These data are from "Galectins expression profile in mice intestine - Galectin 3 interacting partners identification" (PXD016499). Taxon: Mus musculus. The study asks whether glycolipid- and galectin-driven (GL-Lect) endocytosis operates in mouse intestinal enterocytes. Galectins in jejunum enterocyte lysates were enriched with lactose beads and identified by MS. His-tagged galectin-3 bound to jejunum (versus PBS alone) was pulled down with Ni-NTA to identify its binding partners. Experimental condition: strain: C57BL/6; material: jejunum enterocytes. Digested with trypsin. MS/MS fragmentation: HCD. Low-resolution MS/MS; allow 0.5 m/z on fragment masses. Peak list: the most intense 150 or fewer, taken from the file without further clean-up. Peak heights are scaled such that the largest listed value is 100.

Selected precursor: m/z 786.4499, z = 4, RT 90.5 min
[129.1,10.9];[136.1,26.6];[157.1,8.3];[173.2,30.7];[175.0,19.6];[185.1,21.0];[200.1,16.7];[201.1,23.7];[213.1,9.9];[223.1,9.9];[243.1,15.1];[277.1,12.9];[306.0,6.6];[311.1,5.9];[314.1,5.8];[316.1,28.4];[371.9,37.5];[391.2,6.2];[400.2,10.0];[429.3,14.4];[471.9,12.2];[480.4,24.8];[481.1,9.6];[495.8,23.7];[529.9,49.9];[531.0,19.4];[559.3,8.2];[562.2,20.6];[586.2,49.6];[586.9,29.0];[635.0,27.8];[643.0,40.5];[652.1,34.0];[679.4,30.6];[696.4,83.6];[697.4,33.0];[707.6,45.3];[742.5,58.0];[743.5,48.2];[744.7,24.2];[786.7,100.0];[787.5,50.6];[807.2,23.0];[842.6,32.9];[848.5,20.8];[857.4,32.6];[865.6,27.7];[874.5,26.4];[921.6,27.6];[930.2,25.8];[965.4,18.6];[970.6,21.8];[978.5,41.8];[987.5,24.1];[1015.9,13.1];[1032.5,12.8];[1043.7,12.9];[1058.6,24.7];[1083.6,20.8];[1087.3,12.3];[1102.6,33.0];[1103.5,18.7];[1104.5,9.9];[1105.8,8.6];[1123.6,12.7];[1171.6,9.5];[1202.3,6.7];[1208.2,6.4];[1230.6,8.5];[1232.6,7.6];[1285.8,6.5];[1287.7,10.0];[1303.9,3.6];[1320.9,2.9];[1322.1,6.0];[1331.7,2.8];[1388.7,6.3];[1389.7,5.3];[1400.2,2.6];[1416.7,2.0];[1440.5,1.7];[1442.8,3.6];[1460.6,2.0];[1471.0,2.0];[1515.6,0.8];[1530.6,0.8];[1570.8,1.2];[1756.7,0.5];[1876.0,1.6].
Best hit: HILRPGTALVLLEAQAATGFIIDPVENRK [0.99]
Modifications: none | Calculated mass: 3141.7663 Da | Mass error: +1.3 ppm | Matched intensity: 35% | Bonds covered: 15 of 28 | Residues whose order the peaks leave open: H1-L9, P24-K29
Marked peaks:
y6	742.5
b10^2+	529.9
b13^2+	707.6
b12^2+	643.0
y6^2+	371.9
b16^2+	842.6
y7	857.4
y16^2+	865.6
y17^2+	930.2
b9^2+	480.4
b10	1058.6
b14^3+	495.8
b15^2+	807.2
y8	970.6
y9	1083.6
b16^3+	562.2
y7^2+	429.3
b21^2+	1087.3
y1-18	129.1
y3-17	400.2
y11	1287.7
a2	223.1
b11	1171.6
y10	1230.6
y12	1388.7
y12 13C	1389.7
y13-17	1442.8